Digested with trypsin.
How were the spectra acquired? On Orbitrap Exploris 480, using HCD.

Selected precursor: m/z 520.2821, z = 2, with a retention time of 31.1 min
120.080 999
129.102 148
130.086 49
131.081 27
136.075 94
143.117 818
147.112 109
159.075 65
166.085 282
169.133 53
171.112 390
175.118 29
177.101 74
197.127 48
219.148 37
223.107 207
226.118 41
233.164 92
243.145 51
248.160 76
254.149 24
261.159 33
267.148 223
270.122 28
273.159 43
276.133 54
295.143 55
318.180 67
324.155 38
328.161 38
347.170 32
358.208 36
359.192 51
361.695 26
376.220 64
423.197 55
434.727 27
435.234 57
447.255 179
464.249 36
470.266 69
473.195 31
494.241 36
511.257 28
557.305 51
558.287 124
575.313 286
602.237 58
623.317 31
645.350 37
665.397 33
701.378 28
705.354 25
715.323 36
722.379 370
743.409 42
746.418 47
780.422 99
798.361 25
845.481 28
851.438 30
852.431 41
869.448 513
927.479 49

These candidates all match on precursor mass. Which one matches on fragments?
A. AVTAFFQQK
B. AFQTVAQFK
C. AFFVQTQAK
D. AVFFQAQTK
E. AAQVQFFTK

The answer is AVFFQAQTK, option D. Matched b and y ions: 4 for A, 2 for B, 3 for C, 10 for D and 2 for E.

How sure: near certain, 99%
Ion assignments:
- y1, 147.112
- y2, 248.160
- y3, 376.220
- y4, 447.255
- y5, 575.313
- y6, 722.379
- y6++, 361.695
- y7, 869.448
- b2, 171.112
- b3, 318.180
- y1-H2O, 129.102
- y1-NH3, 130.086
- y3-H2O, 358.208
- y3-NH3, 359.192
- y5-H2O, 557.305
- y5-NH3, 558.287
- y6-NH3, 705.354
- y7-H2O, 851.438
- y7-NH3, 852.431
- a2, 143.117
- int(FF-CO), 267.148
- int(FQ), 276.133
- int(FF), 295.143
- int(QAQ), 328.161
- int(FQA), 347.170
- int(FFQA), 494.241
- imm. F, 120.080